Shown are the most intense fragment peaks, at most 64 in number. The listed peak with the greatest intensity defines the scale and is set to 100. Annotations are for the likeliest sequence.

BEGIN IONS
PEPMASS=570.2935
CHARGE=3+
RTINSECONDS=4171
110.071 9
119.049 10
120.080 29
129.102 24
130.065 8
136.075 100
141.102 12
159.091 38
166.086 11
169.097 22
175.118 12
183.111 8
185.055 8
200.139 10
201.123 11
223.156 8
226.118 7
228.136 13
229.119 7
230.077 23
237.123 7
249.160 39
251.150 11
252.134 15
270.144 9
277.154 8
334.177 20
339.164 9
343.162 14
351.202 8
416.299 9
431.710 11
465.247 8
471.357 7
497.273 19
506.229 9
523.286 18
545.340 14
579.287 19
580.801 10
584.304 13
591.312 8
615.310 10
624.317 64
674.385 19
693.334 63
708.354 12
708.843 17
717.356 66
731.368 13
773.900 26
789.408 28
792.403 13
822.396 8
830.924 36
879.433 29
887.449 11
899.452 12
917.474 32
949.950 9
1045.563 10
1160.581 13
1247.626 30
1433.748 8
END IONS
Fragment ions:
110.071  imm. H
120.080  imm. F
166.086  y1
223.156  a2
237.123  y2
251.150  b2
252.134  internal PAT-H2O
270.144  internal PAT
334.177  y3
431.710  b8-NH3++
465.247  b4
497.273  internal PATVQ
579.287  b5
615.310  b12-H2O++
624.317  b12++
693.334  b6
792.403  b7
879.433  b8
899.452  y9-H2O
917.474  y9
1247.626  b12
Ranking:
1) HLVDNNVSPATVQPAF, probability 0.99
Modifications: none | Chemical formula: C76H117N21O24 | Theoretical neutral mass: 1707.8580 Da | Share of listed intensity explained: 36% | Backbone bonds with an ion: 10 of 15 | Organism: Toxoplasma gondii | Observed mass: 1707.859 Da | Residues the ladder does not order: H1-L2, V3-D4, P9-V12
Probably co-isolated: YLDNLNLWSDKQDEELRK, 4+, precursor 570.54. Ions: b2 277.154, y3 416.299, y4 545.340, y5 674.385, y6 789.408, y8 1045.563

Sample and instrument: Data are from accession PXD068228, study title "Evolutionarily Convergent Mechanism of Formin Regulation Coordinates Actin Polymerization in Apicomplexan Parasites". The sample was prepared from Toxoplasma gondii ME49. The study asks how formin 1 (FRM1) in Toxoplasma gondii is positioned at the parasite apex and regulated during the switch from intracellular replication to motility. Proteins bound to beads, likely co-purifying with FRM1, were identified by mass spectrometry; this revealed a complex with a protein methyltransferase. Recorded for this sample: strain: ME49; extract: in-gel tryptic digest. The proteins had been digested by trypsin. Data were collected on Orbitrap Eclipse.